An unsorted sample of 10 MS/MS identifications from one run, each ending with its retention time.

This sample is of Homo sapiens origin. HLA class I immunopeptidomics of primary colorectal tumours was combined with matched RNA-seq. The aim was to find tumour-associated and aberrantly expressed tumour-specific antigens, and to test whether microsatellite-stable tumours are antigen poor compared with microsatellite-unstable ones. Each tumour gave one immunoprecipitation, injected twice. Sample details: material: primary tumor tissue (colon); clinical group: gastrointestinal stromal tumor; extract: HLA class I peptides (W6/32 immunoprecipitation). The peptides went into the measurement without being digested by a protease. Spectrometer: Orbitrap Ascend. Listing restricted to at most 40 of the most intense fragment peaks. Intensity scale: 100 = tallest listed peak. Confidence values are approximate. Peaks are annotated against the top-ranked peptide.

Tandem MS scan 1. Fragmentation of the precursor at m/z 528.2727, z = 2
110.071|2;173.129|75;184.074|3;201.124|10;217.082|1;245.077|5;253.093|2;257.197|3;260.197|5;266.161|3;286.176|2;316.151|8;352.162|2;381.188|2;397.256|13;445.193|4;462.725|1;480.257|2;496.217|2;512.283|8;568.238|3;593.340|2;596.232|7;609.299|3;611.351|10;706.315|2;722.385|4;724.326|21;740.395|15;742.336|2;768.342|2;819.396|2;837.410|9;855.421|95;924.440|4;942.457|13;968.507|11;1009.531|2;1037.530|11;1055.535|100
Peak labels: [(260.197, "y2"), (397.256, "y3"), (512.283, "y4"), (611.351, "y5"), (740.395, "y6"), (855.421, "y7"), (968.507, "y8"), (201.124, "b2"), (316.151, "b3"), (445.193, "b4"), (924.440, "b8"), (462.725, "b8^2"), (593.340, "y5-H2O"), (722.385, "y6-H2O"), (837.410, "y7-H2O"), (173.129, "a2"), (1055.535, "parent"), (217.082, "internal DE-CO"), (245.077, "internal DE"), (253.093, "internal DH"), (266.161, "internal HK"), (352.162, "internal VDH"), (381.188, "internal DHK"), (480.257, "internal VDHK"), (110.071, "imm. H")]
Suggested sequence: SLDEVDHKI (very strong, 99%)
RT (min): 42.1

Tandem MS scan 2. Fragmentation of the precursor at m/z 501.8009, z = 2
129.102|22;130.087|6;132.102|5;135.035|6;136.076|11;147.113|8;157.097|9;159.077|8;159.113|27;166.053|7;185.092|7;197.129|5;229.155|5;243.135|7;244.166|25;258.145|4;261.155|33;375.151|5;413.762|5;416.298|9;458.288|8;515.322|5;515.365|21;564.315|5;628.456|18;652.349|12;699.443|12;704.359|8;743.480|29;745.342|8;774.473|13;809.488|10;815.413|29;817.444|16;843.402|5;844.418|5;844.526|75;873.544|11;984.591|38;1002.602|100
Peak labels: [(147.113, "y1"), (416.298, "y3"), (515.365, "y4"), (628.456, "y5"), (743.480, "y6"), (844.526, "y7"), (458.288, "y8^2"), (159.077, "b2"), (375.151, "b4"), (129.102, "y1-H2O"), (130.087, "y1-NH3"), (413.762, "y7-H2O^2"), (1002.602, "parent")]
Suggested sequence: SATDLVLRK (very strong, 99%)
RT (min): 41.6

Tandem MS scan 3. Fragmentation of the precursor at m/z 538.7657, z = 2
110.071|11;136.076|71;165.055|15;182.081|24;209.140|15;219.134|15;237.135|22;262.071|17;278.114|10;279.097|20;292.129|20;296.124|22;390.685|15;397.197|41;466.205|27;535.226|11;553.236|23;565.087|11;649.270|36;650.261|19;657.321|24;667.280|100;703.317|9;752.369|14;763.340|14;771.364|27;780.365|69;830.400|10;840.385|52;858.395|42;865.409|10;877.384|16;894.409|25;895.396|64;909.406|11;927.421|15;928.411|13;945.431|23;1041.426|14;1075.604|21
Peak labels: [(219.134, "y2"), (657.321, "b5"), (771.364, "b6"), (858.395, "b7"), (945.431, "b8"), (840.385, "b7-H2O"), (927.421, "b8-H2O"), (830.400, "a7")]
Suggested sequence: RLEEENSSL (very strong, 99%)
RT (min): 35.2

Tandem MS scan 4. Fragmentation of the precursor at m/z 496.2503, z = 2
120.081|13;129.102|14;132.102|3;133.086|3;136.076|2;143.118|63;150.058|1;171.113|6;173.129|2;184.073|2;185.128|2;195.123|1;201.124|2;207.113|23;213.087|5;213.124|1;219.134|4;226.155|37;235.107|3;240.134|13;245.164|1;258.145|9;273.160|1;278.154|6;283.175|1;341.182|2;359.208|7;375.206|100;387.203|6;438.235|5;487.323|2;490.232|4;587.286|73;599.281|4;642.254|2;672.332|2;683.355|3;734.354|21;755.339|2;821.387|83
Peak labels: [(150.058, "y1"), (278.154, "y2"), (375.206, "y3"), (490.232, "y4"), (587.286, "y5"), (734.354, "y6"), (821.387, "y7"), (171.113, "b2"), (258.145, "b3"), (240.134, "b3-H2O"), (387.203, "b4-H2O"), (599.281, "b6-H2O"), (143.118, "a2"), (173.129, "internal IS-CO"), (201.124, "internal IS"), (207.113, "internal SF-CO"), (213.087, "internal PD"), (226.155, "internal PK"), (235.107, "internal SF"), (341.182, "internal DPK"), (438.235, "internal PDPK"), (120.081, "imm. F")]
Suggested sequence: GISFPDPKM (very strong, 99%)
RT (min): 80.2

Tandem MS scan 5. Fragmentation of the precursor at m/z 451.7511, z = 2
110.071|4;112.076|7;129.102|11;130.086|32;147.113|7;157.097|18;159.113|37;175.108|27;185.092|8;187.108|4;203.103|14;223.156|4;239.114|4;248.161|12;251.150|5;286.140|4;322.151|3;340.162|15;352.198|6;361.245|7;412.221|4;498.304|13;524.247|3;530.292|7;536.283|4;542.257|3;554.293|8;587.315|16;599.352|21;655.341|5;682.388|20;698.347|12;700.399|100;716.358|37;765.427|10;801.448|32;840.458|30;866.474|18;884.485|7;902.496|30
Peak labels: [(147.113, "y1"), (248.161, "y2"), (361.245, "y3"), (498.304, "y4"), (599.352, "y5"), (700.399, "y6"), (801.448, "y7"), (203.103, "b2"), (542.257, "b5"), (655.341, "b6"), (129.102, "y1-H2O"), (130.086, "y1-NH3"), (682.388, "y6-H2O"), (185.092, "b2-H2O"), (286.140, "b3-H2O"), (524.247, "b5-H2O"), (175.108, "a2"), (902.496, "parent"), (223.156, "internal HI-CO"), (239.114, "internal TH"), (251.150, "internal HI"), (322.151, "internal TTH-H2O"), (340.162, "internal TTH"), (352.198, "internal THI"), (110.071, "imm. H")]
Suggested sequence: TTTTHITK (very strong, 99%)
RT (min): 12.3

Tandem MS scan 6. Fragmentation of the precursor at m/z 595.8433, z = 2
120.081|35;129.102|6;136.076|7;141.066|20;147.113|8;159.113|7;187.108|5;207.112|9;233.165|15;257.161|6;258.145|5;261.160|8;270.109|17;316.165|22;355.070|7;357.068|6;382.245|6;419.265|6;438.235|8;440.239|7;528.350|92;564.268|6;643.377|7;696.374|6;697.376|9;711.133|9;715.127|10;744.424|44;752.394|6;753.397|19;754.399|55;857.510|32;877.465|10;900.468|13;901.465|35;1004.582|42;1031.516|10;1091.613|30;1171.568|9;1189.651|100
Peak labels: [(147.113, "y1"), (528.350, "y5"), (643.377, "y6"), (744.424, "y7"), (857.510, "y8"), (1004.582, "y9"), (1091.613, "y10"), (187.108, "b2"), (129.102, "y1-H2O"), (316.165, "b3-H2O"), (159.113, "a2"), (233.165, "internal FI-CO"), (261.160, "internal FI"), (270.109, "internal DPG"), (382.245, "internal PGVK"), (120.081, "imm. F")]
Suggested sequence: VSFITDPGVKK (very strong, 99%)
RT (min): 52.0

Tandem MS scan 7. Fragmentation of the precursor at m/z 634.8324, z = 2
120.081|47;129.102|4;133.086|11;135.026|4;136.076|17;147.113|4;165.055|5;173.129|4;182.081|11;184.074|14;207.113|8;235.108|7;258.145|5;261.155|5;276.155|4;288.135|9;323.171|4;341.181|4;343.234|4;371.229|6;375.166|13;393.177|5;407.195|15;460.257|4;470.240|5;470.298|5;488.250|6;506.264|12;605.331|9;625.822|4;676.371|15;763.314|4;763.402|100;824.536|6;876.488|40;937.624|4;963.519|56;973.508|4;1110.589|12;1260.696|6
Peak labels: [(147.113, "y1"), (276.155, "y2"), (407.195, "y3"), (605.331, "y5"), (676.371, "y6"), (876.488, "y8"), (963.519, "y9"), (1110.589, "y10"), (393.177, "b4"), (506.264, "b5"), (763.402, "b8"), (129.102, "y1-H2O"), (258.145, "y2-H2O"), (288.135, "b3-H2O"), (375.166, "b4-H2O"), (488.250, "b5-H2O"), (625.822, "parent-H2O^2"), (207.113, "internal FS-CO"), (235.108, "internal FS"), (371.229, "internal ISAV"), (120.081, "imm. F")]
Suggested sequence: GTFSISAVVMEK (very strong, 99%)
RT (min): 90.2

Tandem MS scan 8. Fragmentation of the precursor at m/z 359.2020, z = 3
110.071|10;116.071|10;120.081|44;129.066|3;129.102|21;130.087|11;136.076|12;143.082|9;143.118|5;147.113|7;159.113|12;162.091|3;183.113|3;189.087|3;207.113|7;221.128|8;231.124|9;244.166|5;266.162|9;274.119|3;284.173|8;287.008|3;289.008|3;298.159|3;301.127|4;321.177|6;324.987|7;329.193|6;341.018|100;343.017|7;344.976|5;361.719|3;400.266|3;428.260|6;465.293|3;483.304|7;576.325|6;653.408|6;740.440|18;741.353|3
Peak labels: [(147.113, "y1"), (284.173, "y2"), (483.304, "y4"), (653.408, "y6"), (740.440, "y7"), (189.087, "b2"), (129.102, "y1-H2O"), (130.087, "y1-NH3"), (266.162, "y2-H2O"), (465.293, "y4-H2O"), (361.719, "y7-H2O^2"), (110.071, "imm. H"), (120.081, "imm. F")]
Suggested sequence: STFSGLAKHK (very strong, 99%)
RT (min): 27.0

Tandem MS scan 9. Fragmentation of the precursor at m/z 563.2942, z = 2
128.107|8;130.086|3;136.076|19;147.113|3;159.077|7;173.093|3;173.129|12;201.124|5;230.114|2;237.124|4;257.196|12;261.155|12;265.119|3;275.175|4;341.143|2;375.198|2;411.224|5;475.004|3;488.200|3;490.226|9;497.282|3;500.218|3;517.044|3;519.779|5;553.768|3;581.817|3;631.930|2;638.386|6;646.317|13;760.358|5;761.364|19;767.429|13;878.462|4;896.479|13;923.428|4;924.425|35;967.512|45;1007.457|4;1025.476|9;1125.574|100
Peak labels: [(147.113, "y1"), (411.224, "y3"), (638.386, "y5"), (767.429, "y6"), (896.479, "y7"), (967.512, "y8"), (519.779, "y9^2"), (159.077, "b2"), (230.114, "b3"), (488.200, "b5"), (130.086, "y1-NH3"), (878.462, "y7-H2O"), (341.143, "b4-H2O"), (1125.574, "parent"), (136.076, "imm. Y")]
Suggested sequence: SAAEEVKTYK (very strong, 99%)
Looks chimeric with: VTYNGVDNNK [z=2] - b2 201.124, y2 261.155, y3 375.198, y4 490.226, y6 646.317, y7 760.358, y8 923.428
RT (min): 23.3

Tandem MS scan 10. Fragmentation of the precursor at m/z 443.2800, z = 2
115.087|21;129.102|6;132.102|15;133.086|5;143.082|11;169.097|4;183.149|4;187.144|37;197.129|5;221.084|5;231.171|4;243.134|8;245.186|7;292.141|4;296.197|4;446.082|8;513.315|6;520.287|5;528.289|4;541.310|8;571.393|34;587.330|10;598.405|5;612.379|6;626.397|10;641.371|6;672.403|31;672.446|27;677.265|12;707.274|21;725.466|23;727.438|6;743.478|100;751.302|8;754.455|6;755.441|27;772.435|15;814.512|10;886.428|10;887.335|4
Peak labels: [(132.102, "y1"), (245.186, "y2"), (571.393, "y5"), (672.446, "y6"), (743.478, "y7"), (814.512, "y8"), (143.082, "b2"), (528.289, "b6"), (641.371, "b7"), (754.455, "b8"), (725.466, "y7-H2O"), (115.087, "a2")]
Suggested sequence: AAATGRLLL (very strong, 99%)
RT (min): 67.6